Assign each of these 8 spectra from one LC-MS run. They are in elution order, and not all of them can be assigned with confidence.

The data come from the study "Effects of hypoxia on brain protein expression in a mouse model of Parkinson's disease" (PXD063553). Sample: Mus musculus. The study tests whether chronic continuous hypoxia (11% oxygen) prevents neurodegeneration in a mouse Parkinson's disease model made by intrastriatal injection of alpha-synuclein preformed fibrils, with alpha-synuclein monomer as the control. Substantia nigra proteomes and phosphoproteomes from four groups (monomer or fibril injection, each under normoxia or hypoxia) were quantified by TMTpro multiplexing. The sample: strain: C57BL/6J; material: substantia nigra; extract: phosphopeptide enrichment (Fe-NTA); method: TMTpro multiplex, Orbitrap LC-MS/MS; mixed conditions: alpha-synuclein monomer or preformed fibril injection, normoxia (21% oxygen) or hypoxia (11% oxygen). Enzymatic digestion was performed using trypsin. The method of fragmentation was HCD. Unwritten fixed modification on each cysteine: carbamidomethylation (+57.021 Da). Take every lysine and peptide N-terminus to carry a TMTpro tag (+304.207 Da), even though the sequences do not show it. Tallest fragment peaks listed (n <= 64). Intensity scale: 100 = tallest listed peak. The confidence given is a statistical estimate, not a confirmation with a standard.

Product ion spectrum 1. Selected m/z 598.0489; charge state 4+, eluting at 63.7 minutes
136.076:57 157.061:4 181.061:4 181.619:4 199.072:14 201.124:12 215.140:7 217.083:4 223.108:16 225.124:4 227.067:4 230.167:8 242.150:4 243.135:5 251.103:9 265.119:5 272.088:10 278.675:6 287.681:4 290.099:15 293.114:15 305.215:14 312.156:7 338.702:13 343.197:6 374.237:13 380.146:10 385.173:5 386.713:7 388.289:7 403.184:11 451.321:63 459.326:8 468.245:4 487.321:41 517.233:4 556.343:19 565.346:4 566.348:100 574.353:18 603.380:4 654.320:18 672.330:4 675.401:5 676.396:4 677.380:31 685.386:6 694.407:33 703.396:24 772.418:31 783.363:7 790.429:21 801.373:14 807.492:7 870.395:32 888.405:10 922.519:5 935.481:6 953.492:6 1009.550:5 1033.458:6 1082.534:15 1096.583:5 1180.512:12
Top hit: S[Phospho]LSESYELSSDLQDK - 0.99
Formula: C87[13C]14H164N19[15N]4O40P
Explained intensity: 81%
Peak labels:
| m/z | ion |
|---|---|
| 451.321 | y1 +K |
| 566.348 | y2 +D |
| 694.407 | y3 +Q |
| 807.492 | y4 +L |
| 922.519 | y5 +D |
| 1009.550 | y6 +S |
| 1096.583 | y7 +S |
| 672.330 | b3 +S[Phospho]LS |
| 801.373 | b4 +E |
| 888.405 | b5 +S |
| 1180.512 | b7 +YE |
| 676.396 | y3-H2O |
| 677.380 | y3-NH3 |
| 338.702 | y3-H2O²⁺ |
| 487.321 | b2-H3PO4 |
| 574.353 | b3-H3PO4 |
| 654.320 | b3-H2O |
| 703.396 | b4-H3PO4 |
| 783.363 | b4-H2O |
| 790.429 | b5-H3PO4 |
| 870.395 | b5-H2O |
| 953.492 | b6-H3PO4 |
| 1033.458 | b6-H2O |
| 1082.534 | b7-H3PO4 |
| 199.072 | SE-H2O internal |
| 201.124 | LS internal |
| 215.140 | EL-CO internal |
| 217.083 | SE internal |
| 223.108 | SY-CO internal |
| 225.124 | EL-H2O internal |
| 242.150 | LQ internal |
| 243.135 | EL internal |
| 251.103 | SY internal |
| 265.119 | YE-CO internal |
| 272.088 | SSD-H2O internal |
| 290.099 | SSD internal |
| 293.114 | YE internal |
| 380.146 | ESY internal |
| 403.184 | LSSD internal |
| 136.076 | imm Y |
| 305.215 | whole tag |

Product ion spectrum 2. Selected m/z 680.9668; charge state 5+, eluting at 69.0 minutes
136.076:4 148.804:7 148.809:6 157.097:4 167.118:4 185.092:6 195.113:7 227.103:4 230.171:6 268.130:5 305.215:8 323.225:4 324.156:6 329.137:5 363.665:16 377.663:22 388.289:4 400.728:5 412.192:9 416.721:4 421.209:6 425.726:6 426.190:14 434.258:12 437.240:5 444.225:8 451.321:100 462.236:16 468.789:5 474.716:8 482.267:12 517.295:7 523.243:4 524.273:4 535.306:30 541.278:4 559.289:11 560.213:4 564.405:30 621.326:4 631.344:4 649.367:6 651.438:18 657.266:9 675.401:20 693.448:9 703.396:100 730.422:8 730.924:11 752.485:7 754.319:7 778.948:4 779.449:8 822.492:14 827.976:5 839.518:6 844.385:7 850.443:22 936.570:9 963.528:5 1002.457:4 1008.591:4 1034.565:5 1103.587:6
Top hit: ETPAPPPST[Phospho]PPPPPPPPPEISPSTSLK - 0.65; ETPAPPPS[Phospho]TPPPPPPPPPEISPSTSLK - 0.25
Same sequence; the site is what is uncertain.
Peak labels (best match):
| m/z | ion |
|---|---|
| 451.321 | y1 +K |
| 564.405 | y2 +L |
| 651.438 | y3 +S |
| 752.485 | y4 +T |
| 839.518 | y5 +S |
| 936.570 | y6 +P |
| 468.789 | y6²⁺ |
| 730.422 | y11²⁺ |
| 778.948 | y12²⁺ +P |
| 434.258 | b1 +E |
| 535.306 | b2 +T |
| 703.396 | b4 +PA |
| 822.492 | y5-NH3 |
| 517.295 | b2-H2O |
| 675.401 | a4 |
| 157.097 | PS-CO internal |
| 167.118 | PP-CO internal |
| 185.092 | PS internal |
| 195.113 | PP internal |
| 227.103 | PE internal |
| 324.156 | PPE internal |
| 421.209 | PPPE internal |
| 437.240 | PPEI internal |
| 524.273 | PPEIS internal |
| 560.213 | PPPST[Phospho] internal |
| 621.326 | PPPEIS internal |
| 631.344 | PPPPEI internal |
| 657.266 | PPPST[Phospho]P internal |
| 305.215 | whole tag |
| 730.924 | y11²⁺ isotope |
| 779.449 | y12²⁺ isotope |

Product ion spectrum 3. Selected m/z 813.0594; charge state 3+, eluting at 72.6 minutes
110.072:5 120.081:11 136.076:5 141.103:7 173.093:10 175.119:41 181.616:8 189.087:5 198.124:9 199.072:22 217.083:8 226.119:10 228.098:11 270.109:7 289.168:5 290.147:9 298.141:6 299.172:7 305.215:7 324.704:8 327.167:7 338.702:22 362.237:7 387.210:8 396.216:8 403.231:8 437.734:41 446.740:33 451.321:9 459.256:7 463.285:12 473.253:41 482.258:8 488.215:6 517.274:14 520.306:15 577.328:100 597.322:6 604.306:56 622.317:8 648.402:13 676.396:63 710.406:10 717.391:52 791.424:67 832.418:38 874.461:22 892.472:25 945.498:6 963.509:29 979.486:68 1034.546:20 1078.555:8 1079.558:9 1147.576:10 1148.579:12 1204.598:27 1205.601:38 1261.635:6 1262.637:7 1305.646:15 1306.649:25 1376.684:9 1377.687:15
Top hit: GTGGVDTAATGS[Phospho]VFDISNLDR - 0.98
Formula: C93[13C]7H163N26[15N]2O40P
Explained intensity: 75%
Peak labels:
| m/z | ion |
|---|---|
| 175.119 | y1 +R |
| 290.147 | y2 +D |
| 403.231 | y3 +L |
| 517.274 | y4 +N |
| 604.306 | y5 +S |
| 717.391 | y6 +I |
| 832.418 | y7 +D |
| 979.486 | y8 +F |
| 1078.555 | y9 +V |
| 362.237 | b1 +G |
| 463.285 | b2 +T |
| 520.306 | b3 +G |
| 577.328 | b4 +G |
| 676.396 | b5 +V |
| 791.424 | b6 +D |
| 892.472 | b7 +T |
| 963.509 | b8 +A |
| 1034.546 | b9 +A |
| 1147.576 | y10-H3PO4 |
| 1204.598 | y11-H3PO4 |
| 1305.646 | y12-H3PO4 |
| 1376.684 | y13-H3PO4 |
| 874.461 | b7-H2O |
| 945.498 | b8-H2O |
| 1261.635 | b12-H3PO4 |
| 648.402 | a5 |
| 173.093 | TA internal |
| 189.087 | DT-CO internal |
| 199.072 | DT-H2O internal |
| 217.083 | DT internal |
| 120.081 | imm F |
| 305.215 | whole tag |
| 1079.558 | y9 isotope |
| 1148.579 | y10-H3PO4 isotope |
| 1205.601 | y11-H3PO4 isotope |
| 1262.637 | b12-H3PO4 isotope |
| 1306.649 | y12-H3PO4 isotope |
| 1377.687 | y13-H3PO4 isotope |

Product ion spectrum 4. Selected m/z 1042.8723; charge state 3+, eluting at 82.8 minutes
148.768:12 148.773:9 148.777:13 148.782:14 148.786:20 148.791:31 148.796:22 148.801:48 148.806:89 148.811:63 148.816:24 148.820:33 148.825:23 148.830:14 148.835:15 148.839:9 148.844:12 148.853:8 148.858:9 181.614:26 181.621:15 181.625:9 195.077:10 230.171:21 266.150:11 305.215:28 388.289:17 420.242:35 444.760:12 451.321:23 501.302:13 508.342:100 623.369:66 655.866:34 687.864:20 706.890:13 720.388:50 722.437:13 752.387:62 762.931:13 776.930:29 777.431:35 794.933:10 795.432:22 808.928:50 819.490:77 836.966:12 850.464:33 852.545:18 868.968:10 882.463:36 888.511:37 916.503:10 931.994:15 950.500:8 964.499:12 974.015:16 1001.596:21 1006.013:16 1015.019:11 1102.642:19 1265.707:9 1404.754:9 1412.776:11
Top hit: DKPM[Oxidation]YDEIFYTLS[Phospho]PVDGK - 0.99
Formula: C121[13C]21H220N23[15N]6O44PS
Explained intensity: 43%
Peak labels:
| m/z | ion |
|---|---|
| 451.321 | y1 +K |
| 508.342 | y2 +G |
| 623.369 | y3 +D |
| 722.437 | y4 +V |
| 819.490 | y5 +P |
| 420.242 | b1 +D |
| 852.545 | b2 +K |
| 687.864 | b6²⁺ |
| 752.387 | b7²⁺ +E |
| 808.928 | b8²⁺ +I |
| 882.463 | b9²⁺ +F |
| 888.511 | y6-H3PO4 |
| 444.760 | y6-H3PO4²⁺ |
| 1001.596 | y7-H3PO4 |
| 501.302 | y7-H3PO4²⁺ |
| 1102.642 | y8-H3PO4 |
| 1265.707 | y9-H3PO4 |
| 1412.776 | y10-H3PO4 |
| 706.890 | y10-H3PO4²⁺ |
| 1006.013 | b11-NH3²⁺ |
| 305.215 | whole tag |

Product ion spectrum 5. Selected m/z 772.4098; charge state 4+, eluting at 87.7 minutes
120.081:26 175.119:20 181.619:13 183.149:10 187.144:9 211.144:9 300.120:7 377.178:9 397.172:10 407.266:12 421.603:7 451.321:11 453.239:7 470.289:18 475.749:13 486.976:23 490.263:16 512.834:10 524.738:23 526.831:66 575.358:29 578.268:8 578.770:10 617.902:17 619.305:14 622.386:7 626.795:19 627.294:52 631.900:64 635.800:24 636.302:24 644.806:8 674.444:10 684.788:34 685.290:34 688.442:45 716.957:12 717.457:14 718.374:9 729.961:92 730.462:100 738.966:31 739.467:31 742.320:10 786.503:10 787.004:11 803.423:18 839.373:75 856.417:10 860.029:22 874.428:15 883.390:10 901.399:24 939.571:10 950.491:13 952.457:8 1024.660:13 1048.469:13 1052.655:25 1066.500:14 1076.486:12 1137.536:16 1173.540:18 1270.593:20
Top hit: LRVEHLPLLTIEPPSDSS[Phospho]VELSDR - 0.50; LRVEHLPLLTIEPPSDS[Phospho]SVELSDR - 0.50
Same sequence; the site is what is uncertain.
Peak labels (best match):
| m/z | ion |
|---|---|
| 175.119 | y1 +R |
| 377.178 | y3 +SD |
| 490.263 | y4 +L |
| 619.305 | y5 +E |
| 718.374 | y6 +V |
| 684.788 | y12²⁺ |
| 939.571 | b5 |
| 470.289 | b5²⁺ |
| 1052.655 | b6 +L |
| 526.831 | b6²⁺ |
| 575.358 | b7²⁺ +P |
| 631.900 | b8²⁺ +L |
| 421.603 | b8³⁺ |
| 688.442 | b9²⁺ +L |
| 738.966 | b10²⁺ +T |
| 860.029 | b12²⁺ +IE |
| 874.428 | y8-H3PO4 |
| 1076.486 | y10-H3PO4 |
| 1173.540 | y11-H3PO4 |
| 1270.593 | y12-H3PO4 |
| 635.800 | y12-H3PO4²⁺ |
| 729.961 | b10-H2O²⁺ |
| 786.503 | b11-H2O²⁺ |
| 1024.660 | a6 |
| 183.149 | LP-CO internal |
| 211.144 | LP internal |
| 300.120 | PSD internal |
| 397.172 | PPSD internal |
| 636.302 | y12-H3PO4²⁺ isotope |
| 685.290 | y12²⁺ isotope |
| 730.462 | b10-H2O²⁺ isotope |
| 739.467 | b10²⁺ isotope |
| 787.004 | b11-H2O²⁺ isotope |

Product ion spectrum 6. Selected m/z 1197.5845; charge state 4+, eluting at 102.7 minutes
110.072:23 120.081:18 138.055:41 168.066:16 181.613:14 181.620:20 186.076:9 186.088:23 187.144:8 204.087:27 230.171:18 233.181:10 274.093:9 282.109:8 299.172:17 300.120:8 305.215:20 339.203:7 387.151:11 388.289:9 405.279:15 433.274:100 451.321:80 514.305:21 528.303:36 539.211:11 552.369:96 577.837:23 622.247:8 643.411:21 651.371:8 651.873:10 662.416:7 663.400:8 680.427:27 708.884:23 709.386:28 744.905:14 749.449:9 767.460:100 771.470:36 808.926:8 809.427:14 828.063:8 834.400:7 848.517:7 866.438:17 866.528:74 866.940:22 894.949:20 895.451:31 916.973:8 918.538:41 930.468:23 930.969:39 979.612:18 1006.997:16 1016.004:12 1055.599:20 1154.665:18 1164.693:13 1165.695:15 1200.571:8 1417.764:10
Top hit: QPLQFHVFDAEDGATS[Phospho]PSSDTFLGSTECTLGQIVSQTK - 0.45; QPLQFHVFDAEDGATSPSS[Phospho]DTFLGSTECTLGQIVSQTK - 0.10; QPLQFHVFDAEDGATSPSSDTFLGS[Phospho]TECTLGQIVSQTK - 0.10; QPLQFHVFDAEDGATSPS[Phospho]SDTFLGSTECTLGQIVSQTK - 0.10
Same sequence; the site is what is uncertain.
Peak labels (best match):
| m/z | ion |
|---|---|
| 451.321 | y1 +K |
| 552.369 | y2 +T |
| 680.427 | y3 +Q |
| 767.460 | y4 +S |
| 866.528 | y5 +V |
| 979.612 | y6 +I |
| 1164.693 | y8 +GQ |
| 433.274 | b1 +Q |
| 643.411 | b3 +PL |
| 771.470 | b4 +Q |
| 918.538 | b5 +F |
| 1055.599 | b6 +H |
| 528.303 | b6²⁺ |
| 1154.665 | b7 +V |
| 577.837 | b7²⁺ |
| 651.371 | b8²⁺ +F |
| 708.884 | b9²⁺ +D |
| 808.926 | b11²⁺ +AE |
| 866.438 | b12²⁺ +D |
| 894.949 | b13²⁺ +G |
| 930.468 | b14²⁺ +A |
| 662.416 | y3-H2O |
| 663.400 | y3-NH3 |
| 749.449 | y4-H2O |
| 848.517 | y5-H2O |
| 405.279 | a1 |
| 186.088 | GQ internal |
| 299.172 | LGQ internal |
| 339.203 | PLQ internal |
| 387.151 | PSSD internal |
| 110.072 | imm H |
| 120.081 | imm F |
| 305.215 | whole tag |
| 651.873 | b8²⁺ isotope |
| 709.386 | b9²⁺ isotope |
| 809.427 | b11²⁺ isotope |
| 866.940 | b12²⁺ isotope |
| 895.451 | b13²⁺ isotope |
| 930.969 | b14²⁺ isotope |
| 1165.695 | y8 isotope |

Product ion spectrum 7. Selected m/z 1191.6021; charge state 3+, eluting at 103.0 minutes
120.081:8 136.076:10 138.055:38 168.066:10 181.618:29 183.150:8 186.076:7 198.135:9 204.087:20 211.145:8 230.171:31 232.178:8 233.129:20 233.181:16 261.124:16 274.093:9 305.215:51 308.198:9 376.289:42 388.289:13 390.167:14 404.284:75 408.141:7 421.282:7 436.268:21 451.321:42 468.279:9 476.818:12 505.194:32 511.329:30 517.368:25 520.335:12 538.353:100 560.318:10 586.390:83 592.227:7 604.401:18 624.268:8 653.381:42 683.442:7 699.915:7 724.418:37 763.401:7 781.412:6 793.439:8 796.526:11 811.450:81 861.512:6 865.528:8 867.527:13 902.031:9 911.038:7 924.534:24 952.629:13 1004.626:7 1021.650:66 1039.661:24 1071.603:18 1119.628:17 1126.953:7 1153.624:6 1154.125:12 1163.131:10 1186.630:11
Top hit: VLS[Phospho]PLRSPPLLGSES[Phospho]PYEDFLSADSK - 0.65; VLS[Phospho]PLRSPPLLGS[Phospho]ESPYEDFLSADSK - 0.10; VLS[Phospho]PLRS[Phospho]PPLLGSESPYEDFLSADSK - 0.10
Same sequence; the site is what is uncertain.
Peak labels (best match):
| m/z | ion |
|---|---|
| 451.321 | y1 +K |
| 538.353 | y2 +S |
| 653.381 | y3 +D |
| 724.418 | y4 +A |
| 811.450 | y5 +S |
| 924.534 | y6 +L |
| 1071.603 | y7 +F |
| 1186.630 | y8 +D |
| 404.284 | b1 +V |
| 517.368 | b2 +L |
| 793.439 | y5-H2O |
| 586.390 | b3-H3PO4 |
| 683.442 | b4-H3PO4 |
| 796.526 | b5-H3PO4 |
| 952.629 | b6-H3PO4 |
| 476.818 | b6-H3PO4²⁺ |
| 1039.661 | b7-H3PO4 |
| 1119.628 | b7-H2O |
| 560.318 | b7-H2O²⁺ |
| 376.289 | a1 |
| 183.150 | PL-CO internal |
| 211.145 | PL internal |
| 233.129 | PY-CO internal |
| 261.124 | PY internal |
| 308.198 | PPL internal |
| 390.167 | PYE internal |
| 408.141 | YED internal |
| 421.282 | PPLL internal |
| 468.279 | PLLGS internal |
| 505.194 | PYED internal |
| 120.081 | imm F |
| 136.076 | imm Y |
| 305.215 | whole tag |

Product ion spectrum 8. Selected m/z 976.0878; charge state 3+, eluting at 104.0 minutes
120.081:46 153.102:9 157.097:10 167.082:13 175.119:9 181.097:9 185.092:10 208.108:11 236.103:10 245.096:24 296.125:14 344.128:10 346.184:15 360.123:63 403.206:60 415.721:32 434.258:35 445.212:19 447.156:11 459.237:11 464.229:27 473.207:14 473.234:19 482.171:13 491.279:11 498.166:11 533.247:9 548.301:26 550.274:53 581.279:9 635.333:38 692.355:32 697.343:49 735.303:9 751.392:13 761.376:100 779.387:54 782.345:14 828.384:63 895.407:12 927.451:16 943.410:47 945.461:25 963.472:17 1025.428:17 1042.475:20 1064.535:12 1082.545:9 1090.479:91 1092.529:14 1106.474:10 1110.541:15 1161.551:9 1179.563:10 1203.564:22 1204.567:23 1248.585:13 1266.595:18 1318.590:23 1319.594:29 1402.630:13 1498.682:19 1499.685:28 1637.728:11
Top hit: EGGSGSPSFSS[Phospho]PM[Oxidation]DIFDMFFGGGGR - 0.80; EGGSGSPSFS[Phospho]SPM[Oxidation]DIFDMFFGGGGR - 0.15
Same sequence; the site is what is uncertain.
Peak labels (best match):
| m/z | ion |
|---|---|
| 175.119 | y1 +R |
| 346.184 | y4 +GGG |
| 403.206 | y5 +G |
| 550.274 | y6 +F |
| 697.343 | y7 +F |
| 828.384 | y8 +M |
| 943.410 | y9 +D |
| 1090.479 | y10 +F |
| 1203.564 | y11 +I |
| 1318.590 | y12 +D |
| 434.258 | b1 +E |
| 491.279 | b2 +G |
| 548.301 | b3 +G |
| 635.333 | b4 +S |
| 692.355 | b5 +G |
| 779.387 | b6 +S |
| 963.472 | b8 +PS |
| 1110.541 | b9 +F |
| 533.247 | y6-NH3 |
| 1498.682 | y14-CH4SO |
| 761.376 | b6-H2O |
| 945.461 | b8-H2O |
| 1092.529 | b9-H2O |
| 1179.563 | b10-H2O |
| 1266.595 | b11-H3PO4 |
| 751.392 | a6 |
| 1082.545 | a9 |
| 157.097 | SP-CO internal |
| 167.082 | SP-H2O internal |
| 185.092 | SP internal |
| 245.096 | PM[Oxidation] internal |
| 360.123 | PM[Oxidation]D internal |
| 473.207 | PM[Oxidation]DI internal |
| 735.303 | PM[Oxidation]DIFD internal |
| 120.081 | imm F |
| 1204.567 | y11 isotope |
| 1319.594 | y12 isotope |
| 1499.685 | y14-CH4SO isotope |